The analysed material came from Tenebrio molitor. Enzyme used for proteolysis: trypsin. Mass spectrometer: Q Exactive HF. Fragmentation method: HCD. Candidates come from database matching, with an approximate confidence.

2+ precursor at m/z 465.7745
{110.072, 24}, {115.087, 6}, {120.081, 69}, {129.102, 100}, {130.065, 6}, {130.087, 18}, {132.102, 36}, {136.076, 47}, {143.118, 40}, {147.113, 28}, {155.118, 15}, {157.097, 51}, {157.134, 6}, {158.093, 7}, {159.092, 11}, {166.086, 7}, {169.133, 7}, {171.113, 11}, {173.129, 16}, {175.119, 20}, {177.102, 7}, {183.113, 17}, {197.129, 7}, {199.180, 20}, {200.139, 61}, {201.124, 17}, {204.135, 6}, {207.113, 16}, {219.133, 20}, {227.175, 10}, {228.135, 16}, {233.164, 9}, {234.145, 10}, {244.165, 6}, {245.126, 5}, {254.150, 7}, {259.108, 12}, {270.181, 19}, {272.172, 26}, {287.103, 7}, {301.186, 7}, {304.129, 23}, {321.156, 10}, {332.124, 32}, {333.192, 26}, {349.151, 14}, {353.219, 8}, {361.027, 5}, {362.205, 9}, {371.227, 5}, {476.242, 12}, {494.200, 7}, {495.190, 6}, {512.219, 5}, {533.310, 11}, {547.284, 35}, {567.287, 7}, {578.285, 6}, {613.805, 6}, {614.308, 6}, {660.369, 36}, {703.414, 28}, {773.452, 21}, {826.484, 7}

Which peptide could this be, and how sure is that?
NLGITVWK
Assignment confidence: fairly confident, 95%
Alternatives: none close

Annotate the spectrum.
129.102 = y1-H2O; 130.087 = y1-NH3; 147.113 = y1; 159.092 = immonium W; 200.139 = a2; 228.135 = b2; 333.192 = y2; 533.310 = y4; 703.414 = y6

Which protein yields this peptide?
Tumor protein D54 (GEV33_007911, A0A8J6HHQ6), residues 186 to 193.

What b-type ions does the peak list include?
b2.

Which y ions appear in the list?
y1, y2, y4 and y6.

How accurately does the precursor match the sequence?
The calculated m/z equals 465.7740; accordingly, the error equals +1.1 ppm.